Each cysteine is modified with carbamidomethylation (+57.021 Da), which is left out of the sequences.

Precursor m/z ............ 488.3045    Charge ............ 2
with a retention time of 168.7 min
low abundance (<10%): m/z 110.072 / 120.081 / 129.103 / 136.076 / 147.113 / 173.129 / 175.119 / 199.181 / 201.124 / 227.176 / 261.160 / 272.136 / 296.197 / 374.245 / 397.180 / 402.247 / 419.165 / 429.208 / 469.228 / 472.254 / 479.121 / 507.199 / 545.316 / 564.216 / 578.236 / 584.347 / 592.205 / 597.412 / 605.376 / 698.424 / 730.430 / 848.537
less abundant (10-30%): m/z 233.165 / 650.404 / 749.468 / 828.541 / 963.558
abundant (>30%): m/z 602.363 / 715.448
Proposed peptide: FLLLSINR
Confidence in the match: 99%
Elemental formula: C46H78N12O11
Calculated mass: 974.5913 Da
Matched intensity: 70%
From protein: Alpha-1,3/1,6-mannosyltransferase ALG2 (ALG2, Q9H553)
Organism: Homo sapiens
Measured neutral mass: 974.594 Da
Order not fixed by the main ion series: L4-S5, I6-N7
Assignments: Imm-F 120.081, int LS-CO 173.129, y(1) 175.119, int LL-CO 199.181, int LS 201.124, int LL 227.176, a(2) 233.165, b(2) 261.160, y(2)-NH3 272.136, b(3) 374.245, y(3) 402.247, y(4)-NH3 472.254, y(5) 602.363, y(6)-NH3 698.424, y(6) 715.448, y(7) 828.541

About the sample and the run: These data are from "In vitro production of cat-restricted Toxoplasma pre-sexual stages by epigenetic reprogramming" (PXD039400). Species in the dataset: Homo sapiens and Toxoplasma gondii RH. Sample details: strain: RH AP2XII-1 mAID / AP2XI-2 mAID; material: infected human foreskin fibroblast cells; genotype: AP2XII-1 and AP2XI-2 conditional double knockdown (auxin-inducible degron); treatment: indole-3-acetic acid (AP2 depletion); time: 48 h; medium: DMEM with 10% fetal bovine serum. Protease for the digest: trypsin. Data were collected on Q Exactive HF.